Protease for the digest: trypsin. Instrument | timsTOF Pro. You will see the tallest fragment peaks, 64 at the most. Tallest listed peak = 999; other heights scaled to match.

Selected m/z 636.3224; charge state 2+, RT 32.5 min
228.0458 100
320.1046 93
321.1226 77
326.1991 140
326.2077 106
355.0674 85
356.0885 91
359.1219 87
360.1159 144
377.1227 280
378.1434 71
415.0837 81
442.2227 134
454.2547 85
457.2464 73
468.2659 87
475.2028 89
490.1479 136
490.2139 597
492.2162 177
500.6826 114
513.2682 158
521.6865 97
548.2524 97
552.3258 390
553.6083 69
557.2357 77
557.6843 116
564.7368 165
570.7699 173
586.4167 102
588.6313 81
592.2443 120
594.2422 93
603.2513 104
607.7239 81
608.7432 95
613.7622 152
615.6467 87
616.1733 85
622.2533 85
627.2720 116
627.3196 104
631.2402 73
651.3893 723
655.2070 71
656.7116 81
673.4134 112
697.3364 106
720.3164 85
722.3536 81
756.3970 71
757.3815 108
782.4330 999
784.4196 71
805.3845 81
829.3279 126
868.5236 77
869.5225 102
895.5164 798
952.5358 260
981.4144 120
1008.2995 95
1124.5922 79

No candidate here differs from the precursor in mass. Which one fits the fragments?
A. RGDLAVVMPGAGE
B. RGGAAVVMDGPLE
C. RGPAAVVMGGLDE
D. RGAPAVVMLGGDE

Selected: D, RGAPAVVMLGGDE. Looking at matched b and y ions, we get 2 for A, 1 for B, 7 for C and 10 for D.

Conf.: confident
Matched peaks: 320.1046 = y3, 326.1991 = b7^2+, 359.1219 = y4-H2O, 468.2659 = b10-NH3^2+, 490.2139 = y5, 552.3258 = b6, 603.2513 = y6-H2O, 627.3196 = parent-H2O^2+, 651.3893 = b7, 720.3164 = y7, 782.4330 = b8, 895.5164 = b9, 952.5358 = b10, 1124.5922 = b12